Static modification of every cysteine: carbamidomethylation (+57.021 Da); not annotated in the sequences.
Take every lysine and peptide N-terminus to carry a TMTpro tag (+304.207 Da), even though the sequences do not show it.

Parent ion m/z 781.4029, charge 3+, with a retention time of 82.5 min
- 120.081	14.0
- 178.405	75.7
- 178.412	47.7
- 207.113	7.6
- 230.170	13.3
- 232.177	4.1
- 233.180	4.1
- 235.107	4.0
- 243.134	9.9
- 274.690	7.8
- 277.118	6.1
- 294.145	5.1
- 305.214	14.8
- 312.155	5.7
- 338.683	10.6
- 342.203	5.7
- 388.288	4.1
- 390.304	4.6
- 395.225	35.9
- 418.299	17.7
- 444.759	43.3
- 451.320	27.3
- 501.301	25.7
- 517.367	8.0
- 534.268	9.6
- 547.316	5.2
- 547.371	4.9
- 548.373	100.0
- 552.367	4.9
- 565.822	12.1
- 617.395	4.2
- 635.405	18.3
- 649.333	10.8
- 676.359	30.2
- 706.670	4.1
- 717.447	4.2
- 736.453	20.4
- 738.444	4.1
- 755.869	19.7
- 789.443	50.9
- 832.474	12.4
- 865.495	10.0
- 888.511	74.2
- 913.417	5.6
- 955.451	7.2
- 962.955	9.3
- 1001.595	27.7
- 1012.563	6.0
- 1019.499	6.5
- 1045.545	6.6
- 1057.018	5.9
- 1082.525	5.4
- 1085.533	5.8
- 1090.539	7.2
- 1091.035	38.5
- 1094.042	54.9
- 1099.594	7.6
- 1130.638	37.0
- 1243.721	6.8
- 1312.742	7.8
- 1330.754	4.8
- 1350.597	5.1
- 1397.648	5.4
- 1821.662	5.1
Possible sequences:
* LVAEDLSQDCFWTK plus a sodium ion in place of a proton (+21.982 Da), site not determined: 0.40
* other: 0.60
Neutral mass: 2341.187 Da
Peaks accounted for:
451.320  y1
755.869  y9++
418.299  b1
305.214  tag ion
120.081  F immonium
832.474  b5
962.955  y13++
517.367  b2
1045.545  y5
913.417  y12++
1397.648  y8
552.367  y2
390.304  a1
717.447  b4
738.444  y3

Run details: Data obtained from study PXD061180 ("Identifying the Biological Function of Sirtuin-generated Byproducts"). Taxon: Homo sapiens. Sample details: strain: HCT116; material: cell lysate; extract: soluble fraction after 48-58 °C heat gradient; multiplexed treatments: water control, O-acetyl-ADP-ribose, ADP-ribose, nicotinamide, NAD, AMP (1 mM each). enzyme=trypsin. Spectra were recorded on Orbitrap Fusion Lumos using HCD fragmentation.